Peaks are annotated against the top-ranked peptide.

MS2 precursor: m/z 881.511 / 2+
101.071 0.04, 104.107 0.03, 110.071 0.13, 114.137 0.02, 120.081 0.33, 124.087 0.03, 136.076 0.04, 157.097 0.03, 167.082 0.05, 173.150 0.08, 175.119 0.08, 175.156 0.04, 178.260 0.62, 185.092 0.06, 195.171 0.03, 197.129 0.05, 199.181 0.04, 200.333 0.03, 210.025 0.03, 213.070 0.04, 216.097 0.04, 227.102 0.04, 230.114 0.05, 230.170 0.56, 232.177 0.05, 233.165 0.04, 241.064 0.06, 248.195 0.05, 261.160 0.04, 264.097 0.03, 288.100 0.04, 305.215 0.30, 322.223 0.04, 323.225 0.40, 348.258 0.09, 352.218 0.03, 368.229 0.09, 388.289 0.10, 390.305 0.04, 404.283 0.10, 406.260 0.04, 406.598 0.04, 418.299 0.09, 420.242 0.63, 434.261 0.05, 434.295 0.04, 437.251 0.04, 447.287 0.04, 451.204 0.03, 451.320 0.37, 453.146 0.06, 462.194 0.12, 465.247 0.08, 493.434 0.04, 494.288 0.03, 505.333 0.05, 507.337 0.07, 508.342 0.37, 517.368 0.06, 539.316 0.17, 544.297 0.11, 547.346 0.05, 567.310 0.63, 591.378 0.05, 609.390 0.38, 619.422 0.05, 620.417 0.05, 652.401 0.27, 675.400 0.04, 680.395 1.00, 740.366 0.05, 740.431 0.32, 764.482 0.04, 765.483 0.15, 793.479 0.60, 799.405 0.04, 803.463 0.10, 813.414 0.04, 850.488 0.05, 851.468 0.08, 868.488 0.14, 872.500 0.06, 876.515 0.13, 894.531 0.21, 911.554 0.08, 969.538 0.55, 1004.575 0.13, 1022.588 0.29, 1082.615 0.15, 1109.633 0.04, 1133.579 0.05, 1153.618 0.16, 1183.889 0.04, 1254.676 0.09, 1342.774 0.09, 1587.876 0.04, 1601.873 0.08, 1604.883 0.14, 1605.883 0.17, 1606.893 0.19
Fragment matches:
y1: 451.320
y2: 508.342
y3: 609.390
y4: 740.431
y5: 868.488
y6: 969.538
y7: 1082.615
y9: 1342.774
b1: 420.242
b2: 567.310
b3: 680.395
b4: 793.479
b5: 894.531
b6: 1022.588
b7: 1153.618
b8: 1254.676
y1-NH3: 434.295
y3-H2O: 591.378
y5-NH3: 851.468
b5-H2O: 876.515
b6-H2O: 1004.575
a2: 539.316
a3: 652.401
a4: 765.483
parent-H2O^2+: 872.500
int TQ: 230.114
int FL-CO: 233.165
int FL: 261.160
imm Q: 101.071
imm F: 120.081
cleaved tag: 305.215
Possible peptides: {"(tmtpro)-DFLITQMTGK(tmtpro)": "99%"}
PTMs: a TMTpro tag on the N-terminus and a TMTpro tag on K10
Chemical formula: C67[13C]14H134N14[15N]4O22S
Theoretical neutral mass: 1760.9992 Da
Intensity explained: 59%
Backbone bonds with an ion: 9 of 9
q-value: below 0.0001
Organism: Mus musculus
Residues the ladder does not order: none

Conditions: Source species: Mus musculus. Conditions of this sample: material: heart. Protease used: trypsin. Setup: Orbitrap Fusion Lumos, HCD.